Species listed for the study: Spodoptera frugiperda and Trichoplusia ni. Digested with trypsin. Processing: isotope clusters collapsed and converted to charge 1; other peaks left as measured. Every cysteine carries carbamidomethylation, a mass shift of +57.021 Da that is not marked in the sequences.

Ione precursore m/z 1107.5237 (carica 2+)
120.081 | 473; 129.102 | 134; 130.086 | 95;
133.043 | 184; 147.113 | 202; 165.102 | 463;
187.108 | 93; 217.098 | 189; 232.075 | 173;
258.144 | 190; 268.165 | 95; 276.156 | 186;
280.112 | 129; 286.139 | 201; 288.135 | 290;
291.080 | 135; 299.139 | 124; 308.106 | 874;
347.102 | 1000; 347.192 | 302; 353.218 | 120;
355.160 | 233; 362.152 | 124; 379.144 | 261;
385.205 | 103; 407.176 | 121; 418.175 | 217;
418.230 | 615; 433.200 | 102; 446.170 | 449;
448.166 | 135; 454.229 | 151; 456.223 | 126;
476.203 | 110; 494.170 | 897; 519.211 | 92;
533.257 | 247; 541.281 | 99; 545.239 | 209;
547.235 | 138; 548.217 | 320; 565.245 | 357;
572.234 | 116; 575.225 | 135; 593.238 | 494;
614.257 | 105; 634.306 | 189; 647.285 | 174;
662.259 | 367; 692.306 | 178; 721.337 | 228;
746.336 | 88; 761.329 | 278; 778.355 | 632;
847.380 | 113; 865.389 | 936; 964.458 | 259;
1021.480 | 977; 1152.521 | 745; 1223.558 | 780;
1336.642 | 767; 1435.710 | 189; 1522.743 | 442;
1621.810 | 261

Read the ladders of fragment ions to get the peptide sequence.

With m/z 1107.5237 and charge 2+, the precursor has a neutral mass of 2213.033 Da.

y ions: C-terminus first, starting mass water plus a proton (19.018):
y1 147.113: +128.095 = K
y2 276.156: +129.043 = E
y3 347.192: +71.036 = A
y4 418.230: +71.038 = A
y5 533.257: +115.027 = D
y6 634.306: +101.049 = T
y7 721.337: +87.031 = S
y8 778.355: +57.018 = G
y9 865.389: +87.034 = S
y10 964.458: +99.069 = V
y11 1021.480: +57.022 = G
y12 1152.521: +131.041 = M
y13 1223.558: +71.037 = A
y14 1336.642: +113.084 = L/I
y15 1435.710: +99.068 = V
y16 1522.743: +87.033 = S
y17 1621.810: +99.067 = V
Taking the last y ion from MH+ leaves 592.23 = a gap, not read here

b series, N-terminal end first, starting from the mass of a proton (1.007):
b2 308.106: +307.099 = tentatively C(+57.02) + F, order unknown
b3 379.144: +71.038 = A
b4 494.170: +115.026 = D
b5 593.238: +99.068 = V
b6 692.306: +99.068 = V

Putting the steps together: {307.099}ADVVSVLAMGVSGSTDAAEK. This is not a full sequence. Each L may be isoleucine.

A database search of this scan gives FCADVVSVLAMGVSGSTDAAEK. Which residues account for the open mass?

The gap of 307.099 is FC[Carbamidomethyl], calculated 307.099.
The peptide's calculated mass is 2213.034 Da.

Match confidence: very high
Marked peaks: {"imm F": 120.081, "y1-H2O": 129.102, "y1-NH3": 130.086, "imm C(cam)": 133.043, "y1": 147.113, "int. VS": 187.108, "int. CA": 232.075, "y2-H2O": 258.144, "y2": 276.156, "a2": 280.112, "int. ADV": 286.139, "int. MGV": 288.135, "b2": 308.106, "int. CAD": 347.102, "y3": 347.192, "b3": 379.144, "y4": 418.230, "int. CADV": 446.170, "b4": 494.170, "y5": 533.257, "a5": 565.245, "b5-H2O": 575.225, "b5": 593.238, "y6": 634.306, "b6": 692.306, "y7": 721.337, "b7-H2O": 761.329, "y8": 778.355, "y9-H2O": 847.380, "y9": 865.389, "y10": 964.458, "y11": 1021.480, "y12": 1152.521, "y13": 1223.558, "y14": 1336.642, "y15": 1435.710, "y16": 1522.743, "y17": 1621.810}